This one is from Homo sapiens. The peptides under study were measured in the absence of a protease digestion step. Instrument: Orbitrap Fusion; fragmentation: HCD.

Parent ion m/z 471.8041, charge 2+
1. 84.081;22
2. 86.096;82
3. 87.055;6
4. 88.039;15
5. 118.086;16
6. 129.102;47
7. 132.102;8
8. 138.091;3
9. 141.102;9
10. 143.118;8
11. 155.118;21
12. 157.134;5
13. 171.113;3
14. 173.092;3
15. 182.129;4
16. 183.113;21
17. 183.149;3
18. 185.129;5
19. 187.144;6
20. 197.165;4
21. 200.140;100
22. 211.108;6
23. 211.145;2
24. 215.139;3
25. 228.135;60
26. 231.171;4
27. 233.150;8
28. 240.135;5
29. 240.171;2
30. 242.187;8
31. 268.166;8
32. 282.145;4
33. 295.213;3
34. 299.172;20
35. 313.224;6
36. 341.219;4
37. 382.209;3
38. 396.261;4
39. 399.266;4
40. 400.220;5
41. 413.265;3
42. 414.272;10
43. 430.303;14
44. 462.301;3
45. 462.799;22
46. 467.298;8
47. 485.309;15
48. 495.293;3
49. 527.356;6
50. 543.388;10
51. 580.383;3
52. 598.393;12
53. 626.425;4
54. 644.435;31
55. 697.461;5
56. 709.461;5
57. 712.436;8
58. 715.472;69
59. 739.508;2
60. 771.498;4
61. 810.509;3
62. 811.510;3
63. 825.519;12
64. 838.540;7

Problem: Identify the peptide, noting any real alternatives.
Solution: NLATIKALV (confidence 99%)

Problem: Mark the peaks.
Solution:
84.081,imm. K-NH3
86.096,imm. L/I
87.055,a1
118.086,y1
157.134,int. LA-CO
173.092,int. AT
185.129,int. LA
187.144,int. TI-CO
200.140,a2
211.108,b2-NH3
215.139,int. TI
228.135,b2
231.171,y2
242.187,int. IK
282.145,b3-NH3
299.172,b3
313.224,int. IKA
382.209,b4-H2O
400.220,b4
413.265,b8^2+
414.272,int. ATIK
430.303,y4
462.799,precursor-H2O^2+
495.293,b5-H2O
543.388,y5
626.425,y6-H2O
644.435,y6
697.461,y7-H2O
712.436,b7
715.472,y7
825.519,b8

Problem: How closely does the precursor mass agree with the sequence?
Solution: The computed m/z is 471.8028; the error is therefore +2.8 ppm.

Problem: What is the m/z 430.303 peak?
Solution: m/z 430.303, ion y4, the last 4 residues (KALV), charge 1+.